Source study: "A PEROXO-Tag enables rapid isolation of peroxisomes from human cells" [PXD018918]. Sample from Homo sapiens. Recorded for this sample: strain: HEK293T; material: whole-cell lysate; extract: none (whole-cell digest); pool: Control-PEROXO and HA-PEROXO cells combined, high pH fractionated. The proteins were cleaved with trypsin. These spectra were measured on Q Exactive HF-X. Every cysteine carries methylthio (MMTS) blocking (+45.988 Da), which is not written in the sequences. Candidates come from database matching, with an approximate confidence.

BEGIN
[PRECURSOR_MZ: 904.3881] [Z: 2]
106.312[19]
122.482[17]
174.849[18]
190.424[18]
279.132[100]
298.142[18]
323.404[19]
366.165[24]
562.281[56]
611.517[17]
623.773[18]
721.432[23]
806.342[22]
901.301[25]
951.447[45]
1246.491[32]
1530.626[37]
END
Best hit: GFFICDQPYEPVSPY
Estimated confidence: good, 90%
Mods: only the fixed ones; Theoretical neutral mass: 1806.7633 Da; Share of listed intensity explained: 51%; Cleavages seen: 4 of 14; Taxon: Homo sapiens; Observed mass: 1806.762 Da; Cleavage: one end was not made by the enzyme; Order not shown by the fragments: G1-Q7, P8-E10, P11-V12, P14-Y15
Interpreted peaks: 279.132 y2; 562.281 y5; 951.447 y8; 1246.491 b10; 366.165 y3